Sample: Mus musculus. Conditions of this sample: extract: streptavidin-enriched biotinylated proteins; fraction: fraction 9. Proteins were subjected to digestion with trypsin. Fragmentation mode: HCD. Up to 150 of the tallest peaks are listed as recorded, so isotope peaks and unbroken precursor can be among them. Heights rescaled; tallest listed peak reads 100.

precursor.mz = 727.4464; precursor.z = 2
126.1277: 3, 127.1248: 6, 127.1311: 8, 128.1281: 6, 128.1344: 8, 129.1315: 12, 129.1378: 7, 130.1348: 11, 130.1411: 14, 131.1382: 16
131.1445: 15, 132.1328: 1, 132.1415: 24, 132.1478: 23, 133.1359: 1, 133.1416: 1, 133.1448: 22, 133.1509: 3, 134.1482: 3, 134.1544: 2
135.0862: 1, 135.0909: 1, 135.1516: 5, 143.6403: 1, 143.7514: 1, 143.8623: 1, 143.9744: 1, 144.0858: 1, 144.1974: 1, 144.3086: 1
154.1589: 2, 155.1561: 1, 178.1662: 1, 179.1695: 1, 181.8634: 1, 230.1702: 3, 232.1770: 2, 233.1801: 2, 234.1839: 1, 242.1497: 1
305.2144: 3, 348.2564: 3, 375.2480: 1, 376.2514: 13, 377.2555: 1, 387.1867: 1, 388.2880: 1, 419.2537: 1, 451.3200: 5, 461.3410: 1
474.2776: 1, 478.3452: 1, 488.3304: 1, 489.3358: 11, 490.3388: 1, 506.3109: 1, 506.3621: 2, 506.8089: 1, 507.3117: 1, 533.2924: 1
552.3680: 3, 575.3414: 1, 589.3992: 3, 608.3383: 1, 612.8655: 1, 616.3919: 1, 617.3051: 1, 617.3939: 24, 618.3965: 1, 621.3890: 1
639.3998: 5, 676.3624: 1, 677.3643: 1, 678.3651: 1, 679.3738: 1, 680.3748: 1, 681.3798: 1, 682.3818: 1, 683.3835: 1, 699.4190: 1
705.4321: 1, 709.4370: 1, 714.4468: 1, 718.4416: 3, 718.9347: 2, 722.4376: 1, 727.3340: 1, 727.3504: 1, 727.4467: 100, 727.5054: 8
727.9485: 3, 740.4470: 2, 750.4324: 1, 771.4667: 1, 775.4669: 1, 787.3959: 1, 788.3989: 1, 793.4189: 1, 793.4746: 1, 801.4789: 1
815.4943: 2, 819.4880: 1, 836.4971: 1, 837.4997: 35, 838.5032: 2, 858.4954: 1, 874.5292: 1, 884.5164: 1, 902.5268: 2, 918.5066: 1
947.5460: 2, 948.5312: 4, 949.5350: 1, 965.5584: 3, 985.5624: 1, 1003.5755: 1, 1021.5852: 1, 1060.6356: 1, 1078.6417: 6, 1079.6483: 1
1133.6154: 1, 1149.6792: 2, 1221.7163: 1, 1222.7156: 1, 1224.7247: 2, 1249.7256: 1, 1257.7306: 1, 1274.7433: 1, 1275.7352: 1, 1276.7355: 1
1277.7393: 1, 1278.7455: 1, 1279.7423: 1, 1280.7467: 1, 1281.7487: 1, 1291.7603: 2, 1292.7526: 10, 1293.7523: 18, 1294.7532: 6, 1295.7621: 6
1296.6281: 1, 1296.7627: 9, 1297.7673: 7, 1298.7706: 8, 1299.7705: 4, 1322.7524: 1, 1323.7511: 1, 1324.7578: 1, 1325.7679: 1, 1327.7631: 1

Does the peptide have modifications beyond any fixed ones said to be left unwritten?
Yes; a TMTpro tag on the N-terminus and a TMTpro tag on K8.

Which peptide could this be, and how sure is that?
[+304.2071]-ALQPTSTK[+304.2071] - very high, 99%

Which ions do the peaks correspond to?
451.32: y1, 552.37: y2, 639.40: y3, 740.45: y4, 837.50: y5, 419.25: y5^2, 965.56: y6, 1078.64: y7, 376.25: b1, 489.34: b2, 617.39: b3, 714.45: b4, 815.49: b5, 902.53: b6, 1003.58: b7, 621.39: y3-H2O, 722.44: y4-H2O, 819.49: y5-H2O, 947.55: y6-H2O, 948.53: y6-NH3, 474.28: y6-H2O^2, 1060.64: y7-H2O, 884.52: b6-H2O, 985.56: b7-H2O, 348.26: a1, 461.34: a2, 589.40: a3, 874.53: a6, 718.44: precursor-H2O^2, 727.45: precursor^2, 242.15: int(LQ), 387.19: int(PTST), 305.21: whole tag, 126.13: tag reporter, 127.12: tag reporter, 127.13: tag reporter, 128.13: tag reporter, 128.13: tag reporter, 129.13: tag reporter, 129.14: tag reporter, 130.13: tag reporter, 130.14: tag reporter, 131.14: tag reporter, 131.14: tag reporter, 132.14: tag reporter, 132.15: tag reporter, 133.14: tag reporter, 133.14: tag reporter, 133.15: tag reporter, 134.15: tag reporter, 134.15: tag reporter, 135.15: tag reporter, 377.26: b1 M+1, 490.34: b2 M+1, 618.40: b3 M+1, 727.95: precursor^2 M+1, 838.50: y5 M+1, 949.54: y6-NH3 M+1, 1079.65: y7 M+1

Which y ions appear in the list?
y1, y2, y3, y4, y5, y6 and y7.